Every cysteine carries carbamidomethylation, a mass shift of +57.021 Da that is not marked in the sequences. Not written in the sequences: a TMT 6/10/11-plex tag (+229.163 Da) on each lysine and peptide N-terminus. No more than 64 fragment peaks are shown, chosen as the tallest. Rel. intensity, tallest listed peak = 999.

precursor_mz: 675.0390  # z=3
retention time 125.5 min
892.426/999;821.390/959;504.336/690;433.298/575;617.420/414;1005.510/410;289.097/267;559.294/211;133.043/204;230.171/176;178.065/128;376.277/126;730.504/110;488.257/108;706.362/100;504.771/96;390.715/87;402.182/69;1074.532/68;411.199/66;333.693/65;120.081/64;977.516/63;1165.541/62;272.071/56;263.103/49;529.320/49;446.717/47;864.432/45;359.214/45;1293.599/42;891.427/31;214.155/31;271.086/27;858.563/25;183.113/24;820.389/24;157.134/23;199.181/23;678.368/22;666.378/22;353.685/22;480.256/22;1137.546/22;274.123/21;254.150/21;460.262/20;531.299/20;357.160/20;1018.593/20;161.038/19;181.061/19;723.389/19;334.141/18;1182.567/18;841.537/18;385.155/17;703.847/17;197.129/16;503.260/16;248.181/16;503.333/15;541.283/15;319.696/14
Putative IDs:
- EEAFDAICQLIAGK, very strong
Error: +4.5 ppm | Intensity explained: 84% | Bonds covered: 13 of 13 | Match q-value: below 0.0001 | Protein match: Tubulin polymerization-promoting protein family member 3 (Tppp3, Q9CRB6) | Protein positions: 93-106 | Taxon: Mus musculus | Neutral mass: 2022.095 Da
Peaks accounted for:
y1	376.277
y2	433.298
y3	504.336
y4	617.420
y5	730.504
y6	858.563
y7	1018.593
b1	359.214
b2	488.257
b3	559.294
b4	706.362
b5	821.390
b6	892.426
b7	1005.510
b8	1165.541
b9	1293.599
y6-NH3	841.537
b3-H2O	541.283
a2	460.262
a3	531.299
a4	678.368
a6	864.432
a7	977.516
a8	1137.546
FD internal	263.103
IC internal	274.123
CQ internal	289.097
AFD internal	334.141
ICQ internal	402.182
imm(F)	120.081
imm(C(cam))	133.043
intact tag	230.171

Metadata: The sample analysed here came from Mus musculus. The sample: material: spinal cord, Triton X-100 insoluble fraction; extract: 0.5% Triton X-100 insoluble fraction. enzyme=trypsin. Instrument for these spectra: Orbitrap Fusion Lumos.